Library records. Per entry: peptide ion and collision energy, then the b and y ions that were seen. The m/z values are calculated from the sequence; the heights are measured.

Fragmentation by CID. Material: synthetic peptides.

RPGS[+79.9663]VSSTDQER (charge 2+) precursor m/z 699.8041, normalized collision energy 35
[254.16,100] b2
[1145.45,75] y10
[432.22,56] y3
[822.36,24] y7
[967.39,20] b9
[921.43,18] y8
[1088.43,14] y9
[547.25,8] y4
[621.75,7] y11^2
[664.28,7] b6
[612.75,6] b11^2
[573.23,4] y10^2
[648.29,4] y5
[478.18,3] b4
[735.33,3] y6
[1224.49,3] b11
[304.16,2] y2
[311.18,2] b3
[376.16,2] b7^2
[544.72,2] y9^2
[1242.50,2] y11
[484.20,1] b9^2
[548.23,1] b10^2
[852.36,1] b8

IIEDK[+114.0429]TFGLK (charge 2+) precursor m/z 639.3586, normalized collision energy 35
[1051.54,100] y8
[582.82,73] y9^2
[922.50,36] y7
[526.27,22] y8^2
[565.33,17] y5
[227.18,16] b2
[807.47,16] y6
[1131.60,14] b9
[464.29,13] y4
[317.22,9] y3
[961.50,7] b7
[471.24,6] b4
[713.38,6] b5
[814.43,5] b6
[356.22,4] b3
[566.31,4] b9^2
[1018.52,4] b8
[1164.63,3] y9
[260.20,2] y2
[404.24,1] y6^2
[461.75,1] y7^2

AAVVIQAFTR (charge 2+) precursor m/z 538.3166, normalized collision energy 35
[735.41,100] y6
[622.33,78] y5
[467.28,60] y8^2
[834.48,58] y7
[454.30,47] b5
[494.27,44] y4
[341.22,43] b4
[423.24,41] y3
[242.15,35] b3
[653.40,31] b7
[276.17,29] y2
[800.47,27] b8
[582.36,24] b6
[901.51,13] b9
[933.55,10] y8
[175.12,6] y1
[417.75,5] y7^2
[368.21,3] y6^2
[502.80,2] y9^2

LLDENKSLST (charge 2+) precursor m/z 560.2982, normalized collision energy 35
[893.42,100] y8
[913.50,78] b8
[500.77,33] b9^2
[227.18,30] b2
[1000.53,23] b9
[207.10,20] y2
[649.35,14] y6
[778.39,13] y7
[342.20,12] b3
[471.24,9] b4
[800.41,9] b7
[585.29,8] b5
[713.38,7] b6
[535.31,6] y5
[503.76,4] y9^2
[457.25,3] b8^2
[1006.51,3] y9
[407.21,2] y4
[447.21,2] y8^2

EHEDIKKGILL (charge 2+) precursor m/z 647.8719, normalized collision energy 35
[582.32,100] b10^2
[583.35,92] y10^2
[1028.64,38] y9
[899.59,31] y8
[784.57,28] y7
[267.11,22] b2
[671.48,20] y6
[543.39,18] y5
[624.26,17] b5
[245.19,14] y2
[525.78,14] b9^2
[511.18,12] b4
[1050.56,12] b9
[396.15,11] b3
[880.45,9] b7
[514.82,8] y9^2
[752.36,5] b6
[415.29,2] y4
[450.30,2] y8^2
[937.47,2] b8

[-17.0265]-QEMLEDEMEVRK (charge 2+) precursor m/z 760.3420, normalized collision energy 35
[906.43,100] y7
[791.41,85] y6
[1035.48,77] y8
[372.12,64] b3
[485.21,48] b4
[729.28,47] b6
[640.30,45] y10^2
[662.37,45] y5
[402.28,36] y3
[531.32,30] y4
[614.25,22] b5
[574.78,18] y9^2
[1373.57,17] b11
[858.32,16] b7
[303.21,15] y2
[518.24,10] y8^2
[989.36,7] b8
[1148.56,5] y9
[453.72,4] y7^2
[687.29,4] b11^2
[704.83,4] y11^2
[396.21,2] y6^2
[241.08,1] b2

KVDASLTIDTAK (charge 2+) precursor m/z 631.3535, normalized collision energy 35
[1034.54,100] y10
[1133.60,63] y11
[919.51,42] y9
[943.51,38] b9
[848.47,36] y8
[319.20,27] y3
[648.36,26] y6
[761.44,19] y7
[614.35,16] b6
[1115.59,16] b11
[343.20,12] b3
[434.22,12] y4
[547.31,11] y5
[715.40,7] b7
[828.48,7] b8
[228.17,6] b2
[414.23,6] b4
[1044.56,6] b10
[501.27,4] b5
[522.78,3] b10^2
[218.15,2] y2
[307.68,1] b6^2

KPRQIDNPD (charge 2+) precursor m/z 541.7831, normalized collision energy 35
[738.43,100] b6
[852.47,96] b7
[231.10,85] y2
[475.26,43] b8^2
[510.31,40] b4
[345.14,35] y3
[426.74,32] b7^2
[954.46,25] y8
[477.74,20] y8^2
[857.41,14] y7
[623.40,13] b5
[460.17,8] y4
[369.72,7] b6^2
[429.21,6] y7^2
[226.15,5] b2
[701.31,3] y6
[382.26,2] b3
[949.52,1] b8

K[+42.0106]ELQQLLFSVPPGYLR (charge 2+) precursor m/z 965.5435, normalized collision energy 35
[702.39,100] y6
[1228.69,24] b10
[888.49,11] y8
[1035.56,8] y9
[1042.59,8] b8
[801.46,6] y7
[895.52,5] b7
[1261.73,5] y11
[1129.63,4] b9
[605.34,3] y5
[878.49,3] b15^2
[1148.65,3] y10
[782.44,2] b6
[815.97,2] y14^2
[821.95,2] b14^2
[880.49,2] y15^2
[508.29,1] y4
[663.38,1] b11^2
[669.36,1] b5
[1325.75,1] b11
[1389.79,1] y12
[1517.85,1] y13
[1755.97,1] b15

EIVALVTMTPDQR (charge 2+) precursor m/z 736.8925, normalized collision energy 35
[515.26,100] y4
[616.30,86] y5
[958.53,68] b9
[848.39,53] y7
[625.39,33] b6
[857.48,32] b8
[747.35,30] y6
[947.46,24] y8
[526.32,19] b5
[726.44,17] b7
[303.18,13] y2
[1060.55,10] y9
[413.24,7] b4
[1131.58,4] y10
[1170.61,3] b11
[342.20,2] b3
[615.83,2] y11^2
[672.37,2] y12^2
[1230.65,2] y11
[1298.67,2] b12
[374.18,1] y6^2
[566.29,1] y10^2
[1055.58,1] b10